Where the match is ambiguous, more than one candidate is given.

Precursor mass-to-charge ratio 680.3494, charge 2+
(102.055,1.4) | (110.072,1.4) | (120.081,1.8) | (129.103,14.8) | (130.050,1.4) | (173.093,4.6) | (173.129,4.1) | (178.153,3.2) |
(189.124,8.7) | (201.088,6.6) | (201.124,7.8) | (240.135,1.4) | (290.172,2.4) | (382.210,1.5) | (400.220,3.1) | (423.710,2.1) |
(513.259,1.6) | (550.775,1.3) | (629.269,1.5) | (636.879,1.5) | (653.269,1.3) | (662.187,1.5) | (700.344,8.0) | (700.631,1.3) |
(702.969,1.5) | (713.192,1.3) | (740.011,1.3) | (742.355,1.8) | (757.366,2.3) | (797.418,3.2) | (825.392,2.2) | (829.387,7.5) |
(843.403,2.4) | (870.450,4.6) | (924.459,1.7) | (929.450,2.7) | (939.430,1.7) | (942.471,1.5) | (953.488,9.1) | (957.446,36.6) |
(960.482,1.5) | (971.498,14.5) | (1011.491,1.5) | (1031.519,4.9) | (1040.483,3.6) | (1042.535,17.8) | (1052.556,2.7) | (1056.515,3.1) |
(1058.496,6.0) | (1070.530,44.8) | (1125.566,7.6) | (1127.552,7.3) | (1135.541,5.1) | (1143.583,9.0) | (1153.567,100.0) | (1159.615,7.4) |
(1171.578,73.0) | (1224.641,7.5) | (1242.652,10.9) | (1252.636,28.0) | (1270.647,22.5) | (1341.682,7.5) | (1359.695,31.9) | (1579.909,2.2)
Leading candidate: AEKAYHEQLTVA (prob. 99%)
Modifications: none
Chemical formula: C60H94N16O20
Calculated monoisotopic mass: 1358.6830 Da
Precursor mass error: +0.9 ppm
Bonds covered: 10 of 11
Protein's organism: Homo sapiens
Neutral mass: 1358.684 Da
Peak identities: 1153.567: b10-H2O | 1171.578: b10 | 1070.530: b9 | 957.446: b8 | 1359.695: precursor | 1252.636: b11-H2O | 1270.647: b11 | 1042.535: a9 | 1242.652: a11 | 1143.583: a10 | 189.124: y2 | 700.344: b6 | 201.124: internal TV | 829.387: b7 | 1159.615: y10 | 201.088: b2 | 1031.519: y9 | 173.093: a2 | 173.129: internal TV-CO | 797.418: y7 | 400.220: b4 | 929.450: a8 | 290.172: y3 | 939.430: b8-H2O | 382.210: b4-H2O | 960.482: y8 | 942.471: y8-H2O | 110.072: Imm-H | 102.055: Imm-E

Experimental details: Sampled organism(s): Homo sapiens. Immunopeptidomics of HLA class I peptides from HCT116 colon cancer cells treated with the PRMT5 inhibitor T1-44 or DMSO vehicle. The aim is to find retained-intron-derived peptides presented on MHC class I after PRMT5 inhibition. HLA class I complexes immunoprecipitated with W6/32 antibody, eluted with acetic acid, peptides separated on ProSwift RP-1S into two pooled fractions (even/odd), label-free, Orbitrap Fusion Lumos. Sample details: strain: HCT116; material: colon cancer cells. Digestion protocol: none (no protease). The experiment used Orbitrap Fusion Lumos as its mass spectrometer.